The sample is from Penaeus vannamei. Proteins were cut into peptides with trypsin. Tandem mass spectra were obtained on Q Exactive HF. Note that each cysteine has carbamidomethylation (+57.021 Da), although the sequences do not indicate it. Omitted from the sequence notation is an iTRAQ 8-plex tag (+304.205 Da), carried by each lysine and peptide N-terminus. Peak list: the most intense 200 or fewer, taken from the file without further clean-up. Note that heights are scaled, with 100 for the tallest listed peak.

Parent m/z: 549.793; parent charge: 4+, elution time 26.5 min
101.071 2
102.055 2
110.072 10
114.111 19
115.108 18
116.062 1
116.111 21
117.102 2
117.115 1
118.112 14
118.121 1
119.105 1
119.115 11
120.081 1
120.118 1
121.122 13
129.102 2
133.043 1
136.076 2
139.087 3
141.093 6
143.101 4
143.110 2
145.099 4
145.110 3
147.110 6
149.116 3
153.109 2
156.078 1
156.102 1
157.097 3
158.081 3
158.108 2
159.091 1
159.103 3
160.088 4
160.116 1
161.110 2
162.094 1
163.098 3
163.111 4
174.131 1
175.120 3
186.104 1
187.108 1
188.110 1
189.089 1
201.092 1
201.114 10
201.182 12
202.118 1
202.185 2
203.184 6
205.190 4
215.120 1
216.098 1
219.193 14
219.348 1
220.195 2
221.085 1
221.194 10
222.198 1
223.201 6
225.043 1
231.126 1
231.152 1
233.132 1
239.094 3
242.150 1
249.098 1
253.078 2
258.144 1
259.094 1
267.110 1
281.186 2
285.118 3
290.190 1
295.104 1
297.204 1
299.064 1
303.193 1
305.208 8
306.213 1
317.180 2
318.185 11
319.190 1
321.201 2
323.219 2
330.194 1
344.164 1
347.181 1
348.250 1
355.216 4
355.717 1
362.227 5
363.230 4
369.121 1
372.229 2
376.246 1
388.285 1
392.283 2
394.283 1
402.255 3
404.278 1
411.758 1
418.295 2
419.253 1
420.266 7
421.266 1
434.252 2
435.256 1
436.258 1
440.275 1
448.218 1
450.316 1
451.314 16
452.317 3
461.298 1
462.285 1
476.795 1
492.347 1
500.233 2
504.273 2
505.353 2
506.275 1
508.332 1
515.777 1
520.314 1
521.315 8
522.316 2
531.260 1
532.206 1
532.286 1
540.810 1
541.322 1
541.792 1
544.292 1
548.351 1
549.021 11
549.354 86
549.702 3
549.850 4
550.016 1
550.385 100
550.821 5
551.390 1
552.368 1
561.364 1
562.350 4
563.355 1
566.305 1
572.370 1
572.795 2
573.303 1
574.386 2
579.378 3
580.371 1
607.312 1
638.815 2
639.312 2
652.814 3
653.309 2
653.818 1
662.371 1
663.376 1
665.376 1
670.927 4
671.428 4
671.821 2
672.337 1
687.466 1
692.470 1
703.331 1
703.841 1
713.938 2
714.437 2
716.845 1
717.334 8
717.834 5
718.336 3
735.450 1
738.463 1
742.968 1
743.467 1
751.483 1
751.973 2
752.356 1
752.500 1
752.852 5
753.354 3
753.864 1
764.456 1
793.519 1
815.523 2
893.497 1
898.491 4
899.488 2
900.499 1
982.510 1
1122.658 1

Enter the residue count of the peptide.
A total of 15 residues.

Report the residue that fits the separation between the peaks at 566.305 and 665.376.
The gap amounts to 99.071; the matching residue is valine (V) at residue mass 99.068.

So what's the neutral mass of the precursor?
First m/z − 1.00728, then × 4: 2195.143 Da.

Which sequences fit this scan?
SSSVVEHGGCEALQK
Certainty: firm, 99%
Close rivals: none in contention

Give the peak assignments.
451.31 (y1), 579.38 (y2), 290.19 (y2^2), 566.31 (b3), 665.38 (b4), 893.50 (b6), 515.78 (b7^2), 544.29 (b8^2), 572.80 (b9^2), 652.81 (b10^2), 717.33 (b11^2), 752.85 (b12^2), 561.36 (y2-18), 562.35 (y2-17), 101.07 (imm(Q)), 102.06 (imm(E)), 110.07 (imm(H)), 133.04 (imm(C(cam))), 114.11 (reporter), 115.11 (reporter), 116.11 (reporter), 117.10 (reporter), 117.12 (reporter), 118.11 (reporter), 118.12 (reporter), 119.11 (reporter), 119.12 (reporter), 120.12 (reporter), 121.12 (reporter), 452.32 (y1+i), 563.36 (y2-17+i), 717.83 (b11^2+i), 718.34 (b11^2+2i), 753.35 (b12^2+i)

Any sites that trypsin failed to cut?
Missed cleavages: none.